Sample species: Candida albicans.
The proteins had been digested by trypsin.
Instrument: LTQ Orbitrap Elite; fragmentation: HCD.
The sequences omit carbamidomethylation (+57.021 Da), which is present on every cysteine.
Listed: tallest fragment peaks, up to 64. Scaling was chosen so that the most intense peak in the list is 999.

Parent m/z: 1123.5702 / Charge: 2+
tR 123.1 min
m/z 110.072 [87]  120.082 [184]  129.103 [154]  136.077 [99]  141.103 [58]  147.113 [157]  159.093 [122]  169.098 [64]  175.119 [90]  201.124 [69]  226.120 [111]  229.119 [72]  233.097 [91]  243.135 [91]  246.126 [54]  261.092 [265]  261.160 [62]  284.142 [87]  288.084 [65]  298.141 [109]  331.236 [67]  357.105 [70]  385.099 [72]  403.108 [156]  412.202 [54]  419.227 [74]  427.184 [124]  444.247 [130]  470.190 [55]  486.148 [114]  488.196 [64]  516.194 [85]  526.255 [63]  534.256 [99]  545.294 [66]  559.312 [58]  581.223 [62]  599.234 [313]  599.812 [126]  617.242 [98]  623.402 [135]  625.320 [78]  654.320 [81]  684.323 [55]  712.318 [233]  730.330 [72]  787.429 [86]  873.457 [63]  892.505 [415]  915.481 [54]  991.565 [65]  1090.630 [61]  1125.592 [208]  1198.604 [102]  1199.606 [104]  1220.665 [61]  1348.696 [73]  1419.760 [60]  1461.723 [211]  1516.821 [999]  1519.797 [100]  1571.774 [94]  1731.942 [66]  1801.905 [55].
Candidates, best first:
* N[+0.9840]GDDLTIPAEEVVPGDIVHVR - near certain, 98%
Modified residues: deamidation on N1 | Chemical formula: C97H156N26O35 | Mass error: +1.4 ppm | Intensity explained: 50% | Protein: P-type Na(+) transporter (ENA21, Q5A5B0) | Species: Candida albicans | Observed mass: 2245.126 Da
Peak annotations:
175.119,y1
623.402,y5
892.505,y8
991.565,y9
1090.630,y10
1348.696,y12
1419.760,y13
1516.821,y14
288.084,b3
403.108,b4
516.194,b5
617.242,b6
730.330,b7
385.099,b4-H2O
599.234,b6-H2O
712.318,b7-H2O
488.196,a5
141.103,PA-CO internal
169.098,PA internal
201.124,DL-CO internal
229.119,DL internal
298.141,PAE internal
427.184,PAEE internal
526.255,PAEEV internal
625.320,PAEEVV internal
110.072,imm H